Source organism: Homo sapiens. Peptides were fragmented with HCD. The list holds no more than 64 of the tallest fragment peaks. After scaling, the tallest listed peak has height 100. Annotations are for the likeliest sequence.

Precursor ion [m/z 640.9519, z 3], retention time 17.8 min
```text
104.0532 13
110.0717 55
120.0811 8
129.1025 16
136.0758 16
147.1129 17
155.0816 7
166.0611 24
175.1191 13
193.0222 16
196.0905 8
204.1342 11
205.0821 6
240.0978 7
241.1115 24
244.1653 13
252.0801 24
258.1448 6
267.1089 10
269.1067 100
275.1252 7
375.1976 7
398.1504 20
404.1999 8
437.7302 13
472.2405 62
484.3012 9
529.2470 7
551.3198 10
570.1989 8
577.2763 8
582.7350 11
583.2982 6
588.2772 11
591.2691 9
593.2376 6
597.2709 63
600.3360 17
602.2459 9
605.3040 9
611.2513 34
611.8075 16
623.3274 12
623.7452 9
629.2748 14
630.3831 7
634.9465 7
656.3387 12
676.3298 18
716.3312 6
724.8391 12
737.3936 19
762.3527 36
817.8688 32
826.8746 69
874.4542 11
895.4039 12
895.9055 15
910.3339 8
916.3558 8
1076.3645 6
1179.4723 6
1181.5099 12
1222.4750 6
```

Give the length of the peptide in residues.
Length: 18 residues.

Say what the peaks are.
y2 (205.0821), y5 (472.2405), y6 (600.3360), y7 (737.3936), y8 (874.4542), y8^2 (437.7302), y11^2 (583.2982), y12^2 (611.8075), y13^2 (676.3298), y15^2 (762.3527), y16^2 (826.8746), y17^2 (895.4039), y17^3 (597.2709), b2 (269.1067), b3 (398.1504), b5 (570.1989), b9 (910.3339), y14-H2O^2 (724.8391), y16-H2O^2 (817.8688), a2 (241.1115), parent-H2O^3 (634.9465), int GP (155.0816), int HE (267.1089), int HH (275.1252), imm M (104.0532), imm H (110.0717), y17^2 iso1 (895.9055)

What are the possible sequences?
MHEGDEGPGHHHKPGLGE
Confidence: secure